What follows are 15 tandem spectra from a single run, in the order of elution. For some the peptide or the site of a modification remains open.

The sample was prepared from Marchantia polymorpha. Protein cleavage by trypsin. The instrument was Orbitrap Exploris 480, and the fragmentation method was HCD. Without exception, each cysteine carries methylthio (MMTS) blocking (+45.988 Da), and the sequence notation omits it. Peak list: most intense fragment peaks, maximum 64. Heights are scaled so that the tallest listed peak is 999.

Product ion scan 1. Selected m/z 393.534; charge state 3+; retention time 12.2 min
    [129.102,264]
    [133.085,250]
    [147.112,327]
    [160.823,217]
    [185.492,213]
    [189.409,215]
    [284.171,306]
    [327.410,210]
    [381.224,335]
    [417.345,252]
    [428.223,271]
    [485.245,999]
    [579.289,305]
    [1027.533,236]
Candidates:
1. RVGDGPESPHK (0.95)
Chemical formula: C49H79N17O17 | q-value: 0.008 | Organism: Marchantia polymorpha | Neutral mass: 1177.580 Da | Residues the ladder does not order: R1-D4, P6-S8
Peak assignments: 129.102 (y1-H2O), 147.112 (y1), 284.171 (y2), 381.224 (y3), 428.223 (b4), 485.245 (b5), 579.289 (y5-H2O)

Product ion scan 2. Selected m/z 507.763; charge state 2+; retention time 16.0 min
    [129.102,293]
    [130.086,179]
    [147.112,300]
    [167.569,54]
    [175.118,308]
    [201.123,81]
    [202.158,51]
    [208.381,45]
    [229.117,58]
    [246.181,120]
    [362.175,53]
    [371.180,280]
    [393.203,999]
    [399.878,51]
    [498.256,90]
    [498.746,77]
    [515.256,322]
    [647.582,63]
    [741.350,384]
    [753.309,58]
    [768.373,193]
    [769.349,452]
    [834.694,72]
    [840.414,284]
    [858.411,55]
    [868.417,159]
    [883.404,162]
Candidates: unknown
Neutral mass: 1013.511 Da

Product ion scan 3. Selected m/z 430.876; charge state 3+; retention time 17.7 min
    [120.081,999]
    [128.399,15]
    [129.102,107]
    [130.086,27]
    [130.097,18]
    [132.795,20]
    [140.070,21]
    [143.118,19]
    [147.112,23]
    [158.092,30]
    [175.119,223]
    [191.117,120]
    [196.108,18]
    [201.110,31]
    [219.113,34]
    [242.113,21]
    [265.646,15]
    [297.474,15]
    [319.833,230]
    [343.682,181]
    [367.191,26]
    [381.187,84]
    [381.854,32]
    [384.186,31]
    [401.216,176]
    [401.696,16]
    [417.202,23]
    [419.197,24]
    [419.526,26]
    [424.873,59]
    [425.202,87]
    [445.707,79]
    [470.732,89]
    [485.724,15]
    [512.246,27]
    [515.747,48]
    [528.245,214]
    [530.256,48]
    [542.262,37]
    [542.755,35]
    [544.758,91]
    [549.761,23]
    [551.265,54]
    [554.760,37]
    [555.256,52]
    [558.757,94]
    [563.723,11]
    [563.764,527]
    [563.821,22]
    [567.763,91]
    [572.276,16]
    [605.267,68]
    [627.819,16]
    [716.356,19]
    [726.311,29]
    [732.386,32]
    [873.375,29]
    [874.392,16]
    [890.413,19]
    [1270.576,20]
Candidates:
1. FADRDREPER (0.90)
Chemical formula: C53H83N19O19 | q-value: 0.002 | Neutral mass: 1289.606 Da | Residues the ladder does not order: R4-D5, P8-E9
Peak assignments: 120.081 (imm F), 158.092 (y1-NH3), 175.119 (y1), 191.117 (a2), 201.110 (y3 2+), 219.113 (b2), 319.833 (y7 3+), 343.682 (y5 2+), 381.187 (b6 2+), 381.854 (y9 3+), 384.186 (y3-NH3), 401.216 (y3), 424.873 (precursor-H2O 3+), 425.202 (precursor-NH3 3+), 445.707 (b7 2+), 470.732 (y7-NH3 2+), 485.724 (b8-NH3 2+), 512.246 (y4-H2O), 528.245 (y8-NH3 2+), 530.256 (y4), 558.757 (b9 2+), 563.764 (y9-NH3 2+), 572.276 (y9 2+), 605.267 (b5), 873.375 (b7-NH3), 890.413 (b7)

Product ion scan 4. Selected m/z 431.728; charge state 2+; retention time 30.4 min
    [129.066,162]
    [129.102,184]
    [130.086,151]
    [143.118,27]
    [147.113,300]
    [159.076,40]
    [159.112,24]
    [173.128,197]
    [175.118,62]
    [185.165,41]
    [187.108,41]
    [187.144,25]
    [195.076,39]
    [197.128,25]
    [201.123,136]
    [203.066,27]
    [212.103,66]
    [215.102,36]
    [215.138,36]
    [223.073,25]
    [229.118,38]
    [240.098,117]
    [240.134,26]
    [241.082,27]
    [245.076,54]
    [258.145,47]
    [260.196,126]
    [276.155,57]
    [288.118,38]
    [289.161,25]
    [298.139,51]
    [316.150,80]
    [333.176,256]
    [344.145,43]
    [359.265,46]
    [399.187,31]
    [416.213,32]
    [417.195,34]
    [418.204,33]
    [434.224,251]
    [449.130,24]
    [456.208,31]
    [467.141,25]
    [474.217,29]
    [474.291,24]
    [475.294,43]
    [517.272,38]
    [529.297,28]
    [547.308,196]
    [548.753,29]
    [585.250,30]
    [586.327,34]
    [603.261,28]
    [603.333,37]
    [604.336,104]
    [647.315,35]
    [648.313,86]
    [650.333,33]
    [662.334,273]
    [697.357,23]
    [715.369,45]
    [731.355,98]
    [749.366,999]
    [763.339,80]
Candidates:
1. ISDLTGEK (0.99)
Chemical formula: C36H63N9O15 | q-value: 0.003 | Organism: Marchantia polymorpha | Neutral mass: 861.441 Da | Residues the ladder does not order: none
Peak assignments: 129.102 (y1-H2O), 130.086 (y1-NH3), 147.113 (y1), 159.076 (internal TG), 173.128 (a2), 187.144 (internal LT-CO), 197.128 (internal LT-H2O), 201.123 (b2), 203.066 (internal SD), 215.138 (internal LT), 229.118 (internal DL), 258.145 (y2-H2O), 276.155 (y2), 288.118 (internal TGE), 298.139 (b3-H2O), 316.150 (b3), 333.176 (y3), 416.213 (y4-H2O), 417.195 (y4-NH3), 434.224 (y4), 529.297 (y5-H2O), 547.308 (y5), 662.334 (y6), 731.355 (y7-H2O), 749.366 (y7)

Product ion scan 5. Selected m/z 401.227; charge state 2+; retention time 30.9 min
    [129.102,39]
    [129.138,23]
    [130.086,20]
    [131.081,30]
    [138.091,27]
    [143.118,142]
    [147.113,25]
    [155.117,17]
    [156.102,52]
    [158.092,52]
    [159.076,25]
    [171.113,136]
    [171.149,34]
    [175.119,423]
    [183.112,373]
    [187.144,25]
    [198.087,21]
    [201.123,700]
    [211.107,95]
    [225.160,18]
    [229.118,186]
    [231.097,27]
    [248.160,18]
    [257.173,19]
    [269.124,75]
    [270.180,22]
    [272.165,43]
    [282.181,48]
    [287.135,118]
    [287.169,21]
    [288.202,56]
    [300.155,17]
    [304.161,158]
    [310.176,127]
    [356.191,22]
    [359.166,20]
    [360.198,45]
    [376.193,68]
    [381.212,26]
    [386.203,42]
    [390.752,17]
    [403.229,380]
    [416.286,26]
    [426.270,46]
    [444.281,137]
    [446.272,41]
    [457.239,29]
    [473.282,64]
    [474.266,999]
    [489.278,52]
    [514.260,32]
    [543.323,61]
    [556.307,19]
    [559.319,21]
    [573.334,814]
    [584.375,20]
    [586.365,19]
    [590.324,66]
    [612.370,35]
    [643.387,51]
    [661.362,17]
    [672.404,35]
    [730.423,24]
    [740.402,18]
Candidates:
1. EVVAVER (0.99)
Chemical formula: C34H60N10O12 | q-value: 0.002 | Neutral mass: 800.439 Da | Residues the ladder does not order: none
Peak assignments: 143.118 (internal VA-CO), 158.092 (y1-NH3), 171.113 (internal VA), 175.119 (y1), 201.123 (a2), 211.107 (b2-H2O), 229.118 (b2), 270.180 (internal VVA), 287.135 (y2-NH3), 287.169 (y5 2+), 300.155 (internal AVE), 304.161 (y2), 310.176 (b3-H2O), 381.212 (b4-H2O), 386.203 (y3-NH3), 403.229 (y3), 457.239 (y4-NH3), 474.266 (y4), 556.307 (y5-NH3), 573.334 (y5), 672.404 (y6)

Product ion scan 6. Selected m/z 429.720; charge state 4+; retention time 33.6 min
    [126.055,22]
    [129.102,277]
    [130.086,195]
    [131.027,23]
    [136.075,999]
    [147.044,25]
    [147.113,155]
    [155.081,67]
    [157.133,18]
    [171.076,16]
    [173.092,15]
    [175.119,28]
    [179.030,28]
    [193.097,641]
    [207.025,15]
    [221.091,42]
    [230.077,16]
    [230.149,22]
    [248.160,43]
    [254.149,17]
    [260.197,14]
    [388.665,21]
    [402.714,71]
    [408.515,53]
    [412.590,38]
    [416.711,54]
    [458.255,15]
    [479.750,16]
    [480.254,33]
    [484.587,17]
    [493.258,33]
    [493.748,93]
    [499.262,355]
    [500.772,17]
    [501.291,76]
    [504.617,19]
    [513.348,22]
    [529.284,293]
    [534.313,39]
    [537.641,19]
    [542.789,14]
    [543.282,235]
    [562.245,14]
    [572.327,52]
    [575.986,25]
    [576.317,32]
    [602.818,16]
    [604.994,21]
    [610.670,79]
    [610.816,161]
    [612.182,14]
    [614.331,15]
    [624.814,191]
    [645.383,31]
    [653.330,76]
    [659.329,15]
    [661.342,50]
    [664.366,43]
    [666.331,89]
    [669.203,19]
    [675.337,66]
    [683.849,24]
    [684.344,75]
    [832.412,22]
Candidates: none found
Neutral mass: 1714.851 Da

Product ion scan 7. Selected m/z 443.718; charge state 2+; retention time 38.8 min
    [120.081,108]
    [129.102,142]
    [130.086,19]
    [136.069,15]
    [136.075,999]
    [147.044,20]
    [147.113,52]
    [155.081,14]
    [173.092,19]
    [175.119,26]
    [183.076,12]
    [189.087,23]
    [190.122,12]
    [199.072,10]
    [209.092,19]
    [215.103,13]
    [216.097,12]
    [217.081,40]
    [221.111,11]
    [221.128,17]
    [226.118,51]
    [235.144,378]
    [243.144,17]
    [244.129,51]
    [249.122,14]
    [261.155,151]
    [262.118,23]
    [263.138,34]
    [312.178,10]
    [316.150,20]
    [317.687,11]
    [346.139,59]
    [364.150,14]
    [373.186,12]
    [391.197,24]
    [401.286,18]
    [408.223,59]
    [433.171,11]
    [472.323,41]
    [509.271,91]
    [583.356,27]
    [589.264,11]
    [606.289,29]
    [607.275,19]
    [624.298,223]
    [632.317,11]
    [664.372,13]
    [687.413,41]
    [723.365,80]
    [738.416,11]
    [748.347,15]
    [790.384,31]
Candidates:
1. YVDTFNK (0.98)
Chemical formula: C41H59N9O13 | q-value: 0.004 | Organism: Marchantia polymorpha | Neutral mass: 885.421 Da | Residues the ladder does not order: none
Peak assignments: 120.081 (imm F), 129.102 (y1-H2O), 130.086 (y1-NH3), 136.075 (imm Y), 147.113 (y1), 189.087 (internal DT-CO), 199.072 (internal DT-H2O), 215.103 (internal VD), 217.081 (internal DT), 221.128 (internal TF-CO), 235.144 (a2), 243.144 (y2-H2O), 244.129 (y2-NH3), 249.122 (internal TF), 261.155 (y2), 262.118 (internal FN), 263.138 (b2), 316.150 (internal VDT), 346.139 (internal DTF-H2O), 364.150 (internal DTF), 391.197 (y3-NH3), 408.223 (y3), 509.271 (y4), 606.289 (y5-H2O), 607.275 (y5-NH3), 624.298 (y5), 723.365 (y6)

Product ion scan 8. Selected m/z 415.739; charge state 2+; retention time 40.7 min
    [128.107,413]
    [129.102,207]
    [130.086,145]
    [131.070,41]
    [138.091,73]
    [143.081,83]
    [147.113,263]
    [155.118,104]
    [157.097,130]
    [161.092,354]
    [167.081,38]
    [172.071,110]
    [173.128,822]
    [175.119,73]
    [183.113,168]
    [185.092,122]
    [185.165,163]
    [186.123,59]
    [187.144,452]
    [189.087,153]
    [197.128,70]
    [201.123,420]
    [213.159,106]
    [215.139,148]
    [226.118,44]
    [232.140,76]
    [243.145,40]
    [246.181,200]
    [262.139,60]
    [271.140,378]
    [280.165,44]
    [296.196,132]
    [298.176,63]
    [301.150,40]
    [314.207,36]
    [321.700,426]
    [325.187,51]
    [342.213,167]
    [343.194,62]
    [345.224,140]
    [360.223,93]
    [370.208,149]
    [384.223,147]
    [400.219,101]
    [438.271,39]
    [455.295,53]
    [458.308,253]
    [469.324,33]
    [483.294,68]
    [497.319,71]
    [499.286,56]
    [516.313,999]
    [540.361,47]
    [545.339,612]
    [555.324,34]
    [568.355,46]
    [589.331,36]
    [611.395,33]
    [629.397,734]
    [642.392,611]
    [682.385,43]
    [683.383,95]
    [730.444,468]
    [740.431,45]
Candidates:
1. TSPSLIGR (0.95)
Chemical formula: C35H63N11O12 | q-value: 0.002 | Neutral mass: 829.463 Da | Residues the ladder does not order: T1-S2
Peak assignments: 161.092 (a2), 175.119 (y1), 189.087 (b2), 232.140 (y2), 280.165 (internal PSL-H2O), 298.176 (internal PSL), 321.700 (y6 2+), 345.224 (y3), 458.308 (y4), 545.339 (y5), 642.392 (y6)
Likely co-fragmented peptide: VTIVGNVK, charge 2, m/z 415.26; its peaks: 147.113 (y1), 201.123 (b2), 246.181 (y2), 314.207 (b3), 360.223 (y3), 516.313 (y5), 629.397 (y6), 730.444 (y7)

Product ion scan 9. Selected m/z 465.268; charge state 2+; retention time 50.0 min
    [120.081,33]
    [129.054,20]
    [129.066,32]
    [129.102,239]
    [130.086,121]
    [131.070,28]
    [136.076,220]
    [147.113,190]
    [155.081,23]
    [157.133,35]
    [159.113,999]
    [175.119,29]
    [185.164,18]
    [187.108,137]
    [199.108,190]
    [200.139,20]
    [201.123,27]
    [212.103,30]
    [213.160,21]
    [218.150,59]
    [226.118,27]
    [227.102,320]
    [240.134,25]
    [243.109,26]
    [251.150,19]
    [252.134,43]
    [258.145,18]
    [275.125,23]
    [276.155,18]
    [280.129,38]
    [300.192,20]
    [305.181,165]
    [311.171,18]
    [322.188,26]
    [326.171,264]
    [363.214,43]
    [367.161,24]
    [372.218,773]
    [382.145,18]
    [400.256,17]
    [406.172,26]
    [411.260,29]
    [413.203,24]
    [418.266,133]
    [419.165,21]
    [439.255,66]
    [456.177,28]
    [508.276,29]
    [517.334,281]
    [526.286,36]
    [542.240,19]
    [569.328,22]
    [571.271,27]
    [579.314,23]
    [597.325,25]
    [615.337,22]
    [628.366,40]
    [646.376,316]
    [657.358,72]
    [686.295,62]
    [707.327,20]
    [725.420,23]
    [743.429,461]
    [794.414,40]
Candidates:
1. SVPEVLSAK (0.99)
Chemical formula: C41H72N10O14 | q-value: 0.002 | Organism: Marchantia polymorpha | Neutral mass: 928.521 Da | Residues the ladder does not order: S1-V2
Peak assignments: 129.102 (y1-H2O), 130.086 (y1-NH3), 147.113 (y1), 159.113 (a2), 185.164 (internal VL-CO), 187.108 (b2), 199.108 (internal PE-CO), 200.139 (y2-H2O), 201.123 (y2-NH3), 213.160 (internal VL), 218.150 (y2), 227.102 (internal PE), 300.192 (internal VLS), 305.181 (y3), 326.171 (internal VPE), 363.214 (y7-H2O 2+), 372.218 (y7 2+), 400.256 (y4-H2O), 413.203 (b4), 418.266 (y4), 439.255 (internal PEVL), 517.334 (y5), 526.286 (internal PEVLS), 597.325 (internal PEVLSA), 628.366 (y6-H2O), 646.376 (y6), 725.420 (y7-H2O), 743.429 (y7)

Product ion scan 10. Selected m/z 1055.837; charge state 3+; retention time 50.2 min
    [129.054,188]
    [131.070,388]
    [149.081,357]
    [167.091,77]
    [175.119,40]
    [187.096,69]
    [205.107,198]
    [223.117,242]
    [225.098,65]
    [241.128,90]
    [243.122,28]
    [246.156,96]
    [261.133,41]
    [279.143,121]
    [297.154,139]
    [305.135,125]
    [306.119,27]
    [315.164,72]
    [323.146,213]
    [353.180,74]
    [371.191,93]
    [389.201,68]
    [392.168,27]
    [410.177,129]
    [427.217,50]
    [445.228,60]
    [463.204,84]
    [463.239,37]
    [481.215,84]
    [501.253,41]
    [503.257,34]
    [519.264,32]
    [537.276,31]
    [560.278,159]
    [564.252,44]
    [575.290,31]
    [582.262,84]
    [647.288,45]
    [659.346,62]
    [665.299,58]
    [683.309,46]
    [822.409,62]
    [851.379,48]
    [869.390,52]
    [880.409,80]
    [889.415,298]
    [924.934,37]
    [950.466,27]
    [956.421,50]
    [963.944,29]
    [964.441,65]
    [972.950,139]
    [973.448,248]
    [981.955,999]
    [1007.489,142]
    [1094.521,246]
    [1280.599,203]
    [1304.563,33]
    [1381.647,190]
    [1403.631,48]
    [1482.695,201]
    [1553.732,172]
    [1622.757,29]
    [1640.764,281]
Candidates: not identified
Neutral mass: 3164.489 Da

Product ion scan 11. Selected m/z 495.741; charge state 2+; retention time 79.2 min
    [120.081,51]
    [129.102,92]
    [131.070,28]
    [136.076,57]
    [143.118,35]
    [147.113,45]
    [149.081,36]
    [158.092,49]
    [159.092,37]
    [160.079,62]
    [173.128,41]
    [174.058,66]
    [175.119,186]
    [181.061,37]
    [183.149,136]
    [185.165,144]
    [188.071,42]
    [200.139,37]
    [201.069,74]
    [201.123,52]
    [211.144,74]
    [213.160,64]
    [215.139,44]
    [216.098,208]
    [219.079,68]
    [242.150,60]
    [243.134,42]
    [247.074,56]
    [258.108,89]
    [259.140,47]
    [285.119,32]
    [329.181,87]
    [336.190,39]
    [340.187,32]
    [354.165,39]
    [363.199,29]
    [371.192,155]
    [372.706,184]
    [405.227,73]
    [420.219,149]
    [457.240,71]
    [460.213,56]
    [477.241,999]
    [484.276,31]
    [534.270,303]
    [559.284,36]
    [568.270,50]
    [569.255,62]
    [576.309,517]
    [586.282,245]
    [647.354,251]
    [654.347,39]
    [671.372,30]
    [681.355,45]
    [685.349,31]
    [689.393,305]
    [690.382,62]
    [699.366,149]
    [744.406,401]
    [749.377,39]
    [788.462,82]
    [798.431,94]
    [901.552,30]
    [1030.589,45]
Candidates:
1. MDPLEVMR (0.90)
Chemical formula: C41H71N11O13S2 | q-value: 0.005 | Neutral mass: 989.467 Da | Residues the ladder does not order: M1-D2, V6-M7
Peak assignments: 158.092 (y1-NH3), 175.119 (y1), 219.079 (a2), 247.074 (b2), 340.187 (internal PLE), 372.706 (y6 2+), 405.227 (y3), 534.270 (y4), 647.354 (y5), 744.406 (y6)
Likely co-fragmented peptide: SQIQEIVLVGGSTR, charge 3, m/z 496.28; its peaks: 216.098 (b2), 329.181 (b3), 363.199 (y3), 420.219 (y4), 457.240 (b4), 477.241 (y5), 576.309 (y6), 586.282 (b5), 689.393 (y7), 699.366 (b6), 788.462 (y8), 798.431 (b7), 1030.589 (y10)

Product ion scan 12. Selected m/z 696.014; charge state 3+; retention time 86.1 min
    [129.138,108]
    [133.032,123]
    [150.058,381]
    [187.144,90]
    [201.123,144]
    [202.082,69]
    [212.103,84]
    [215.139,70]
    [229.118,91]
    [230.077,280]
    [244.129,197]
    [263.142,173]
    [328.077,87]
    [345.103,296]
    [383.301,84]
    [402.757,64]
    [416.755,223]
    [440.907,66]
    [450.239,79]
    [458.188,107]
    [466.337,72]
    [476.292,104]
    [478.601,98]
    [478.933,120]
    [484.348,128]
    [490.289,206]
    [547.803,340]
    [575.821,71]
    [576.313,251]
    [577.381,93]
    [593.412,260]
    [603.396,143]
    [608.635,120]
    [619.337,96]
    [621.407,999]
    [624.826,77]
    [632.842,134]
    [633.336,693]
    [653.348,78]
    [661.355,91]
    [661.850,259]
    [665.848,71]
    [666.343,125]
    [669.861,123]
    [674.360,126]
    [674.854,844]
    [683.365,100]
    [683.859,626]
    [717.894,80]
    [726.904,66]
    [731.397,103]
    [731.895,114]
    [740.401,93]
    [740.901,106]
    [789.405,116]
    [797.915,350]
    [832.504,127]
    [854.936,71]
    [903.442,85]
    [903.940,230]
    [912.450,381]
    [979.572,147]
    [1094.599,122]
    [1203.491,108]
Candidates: unassigned
Neutral mass: 2085.020 Da

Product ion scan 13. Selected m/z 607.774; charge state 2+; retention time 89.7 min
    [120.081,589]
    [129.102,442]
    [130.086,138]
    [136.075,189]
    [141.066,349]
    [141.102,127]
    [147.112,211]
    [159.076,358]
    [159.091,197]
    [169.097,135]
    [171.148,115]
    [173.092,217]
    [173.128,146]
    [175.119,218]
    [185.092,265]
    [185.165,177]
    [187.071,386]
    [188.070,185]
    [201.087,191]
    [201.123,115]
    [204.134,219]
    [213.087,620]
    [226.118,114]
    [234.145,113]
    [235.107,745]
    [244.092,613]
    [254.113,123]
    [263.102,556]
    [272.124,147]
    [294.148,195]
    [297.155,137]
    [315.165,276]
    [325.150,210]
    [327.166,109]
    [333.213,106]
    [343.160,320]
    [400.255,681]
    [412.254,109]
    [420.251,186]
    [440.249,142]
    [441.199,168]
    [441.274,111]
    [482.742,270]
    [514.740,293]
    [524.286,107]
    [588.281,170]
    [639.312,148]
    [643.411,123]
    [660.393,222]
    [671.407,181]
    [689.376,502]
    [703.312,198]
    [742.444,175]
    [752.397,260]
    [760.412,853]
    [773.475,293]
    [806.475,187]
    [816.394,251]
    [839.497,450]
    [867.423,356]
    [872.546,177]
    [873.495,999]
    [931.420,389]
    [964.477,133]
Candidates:
1. ADPDLDFFM[Oxidation]K (0.95)
Chemical formula: C55H79N11O18S | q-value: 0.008 | Organism: Marchantia polymorpha | Neutral mass: 1213.533 Da | Residues the ladder does not order: A1-D2
Peak assignments: 120.081 (imm F), 129.102 (y1-H2O), 130.086 (y1-NH3), 147.112 (y1), 159.076 (a2), 187.071 (b2), 294.148 (y2), 482.742 (y8-CH4SO 2+), 514.740 (y8 2+), 524.286 (y4-CH4SO), 588.281 (y4), 639.312 (y5-CH4SO), 703.312 (y5), 752.397 (y6-CH4SO), 816.394 (y6), 867.423 (y7-CH4SO), 931.420 (y7), 964.477 (y8-CH4SO)
Likely co-fragmented peptide: EAAAVILDVVSK, charge 2, m/z 607.85; its peaks: 201.087 (b2), 234.145 (y2), 272.124 (b3), 333.213 (y3), 343.160 (b4), 660.393 (y6), 773.475 (y7), 872.546 (y8)

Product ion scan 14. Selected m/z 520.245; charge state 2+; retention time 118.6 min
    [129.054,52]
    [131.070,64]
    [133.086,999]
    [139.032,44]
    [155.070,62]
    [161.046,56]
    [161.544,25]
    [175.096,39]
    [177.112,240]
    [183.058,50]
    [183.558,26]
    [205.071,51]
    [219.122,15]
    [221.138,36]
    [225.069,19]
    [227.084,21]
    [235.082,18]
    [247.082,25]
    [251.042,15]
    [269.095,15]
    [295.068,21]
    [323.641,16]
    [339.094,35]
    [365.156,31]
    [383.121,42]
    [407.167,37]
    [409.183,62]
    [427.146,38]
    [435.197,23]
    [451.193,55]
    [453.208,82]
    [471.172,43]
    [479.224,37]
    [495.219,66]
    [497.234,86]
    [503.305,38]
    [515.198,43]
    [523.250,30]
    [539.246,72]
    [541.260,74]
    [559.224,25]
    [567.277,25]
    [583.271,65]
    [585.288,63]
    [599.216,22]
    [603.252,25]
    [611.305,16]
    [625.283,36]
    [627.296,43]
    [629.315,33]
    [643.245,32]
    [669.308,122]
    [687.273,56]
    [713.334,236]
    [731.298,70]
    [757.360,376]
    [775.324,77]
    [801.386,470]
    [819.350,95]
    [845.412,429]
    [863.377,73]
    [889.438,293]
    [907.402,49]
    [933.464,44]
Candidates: not identified
Neutral mass: 1038.475 Da

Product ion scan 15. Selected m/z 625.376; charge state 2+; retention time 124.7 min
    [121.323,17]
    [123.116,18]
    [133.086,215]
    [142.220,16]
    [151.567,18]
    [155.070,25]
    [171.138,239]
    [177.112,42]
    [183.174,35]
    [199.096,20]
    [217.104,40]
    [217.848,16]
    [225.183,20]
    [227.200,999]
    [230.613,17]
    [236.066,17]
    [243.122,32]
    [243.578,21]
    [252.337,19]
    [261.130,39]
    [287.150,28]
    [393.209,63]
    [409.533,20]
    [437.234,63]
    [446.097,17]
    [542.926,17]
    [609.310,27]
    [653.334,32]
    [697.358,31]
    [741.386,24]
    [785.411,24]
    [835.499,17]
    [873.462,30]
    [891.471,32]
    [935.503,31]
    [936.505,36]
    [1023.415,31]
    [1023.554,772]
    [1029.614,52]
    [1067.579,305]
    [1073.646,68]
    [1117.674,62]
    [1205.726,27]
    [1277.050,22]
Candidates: unknown
Neutral mass: 1248.737 Da